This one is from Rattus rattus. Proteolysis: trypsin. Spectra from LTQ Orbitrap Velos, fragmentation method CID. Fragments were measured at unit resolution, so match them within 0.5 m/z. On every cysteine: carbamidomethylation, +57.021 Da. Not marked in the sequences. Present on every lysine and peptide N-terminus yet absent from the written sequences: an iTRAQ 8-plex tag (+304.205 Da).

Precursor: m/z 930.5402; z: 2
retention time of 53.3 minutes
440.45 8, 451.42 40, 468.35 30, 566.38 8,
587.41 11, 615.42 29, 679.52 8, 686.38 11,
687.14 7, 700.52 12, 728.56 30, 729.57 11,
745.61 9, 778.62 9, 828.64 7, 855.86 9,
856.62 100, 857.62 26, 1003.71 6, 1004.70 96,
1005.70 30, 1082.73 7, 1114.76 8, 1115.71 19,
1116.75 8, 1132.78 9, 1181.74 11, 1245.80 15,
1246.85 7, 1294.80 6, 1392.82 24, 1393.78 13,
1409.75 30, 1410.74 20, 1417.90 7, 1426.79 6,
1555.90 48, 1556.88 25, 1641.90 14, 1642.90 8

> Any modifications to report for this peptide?
No modification to report.

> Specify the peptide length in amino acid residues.
Its length is 10 residues.

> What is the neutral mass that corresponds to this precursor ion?
1859.066 Da, from (m/z − 1.00728) × 2.

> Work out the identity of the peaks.
a1 (440.45), y1 (451.42), b1 (468.35), y2 (566.38), a2 (587.41), b2 (615.42), y3 (679.52), a3 (700.52), b3 (728.56), b3 M+1 (729.57), y4 (778.62), a4 (828.64), b4 (856.62), b4 M+1 (857.62), y6 (1004.70), y6 M+1 (1005.70), b6 (1082.73), y7-H2O (1114.76), y7-NH3 (1115.71), y7-NH3 M+1 (1116.75), y7 (1132.78), b7 (1181.74), y8 (1245.80), y8 M+1 (1246.85), b8 (1294.80), y9 or b9-NH3 (1392.82), b9 (1409.75), b9 M+1 (1410.74)

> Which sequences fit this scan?
YFLQPEVLDK [confident]

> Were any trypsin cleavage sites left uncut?
Zero.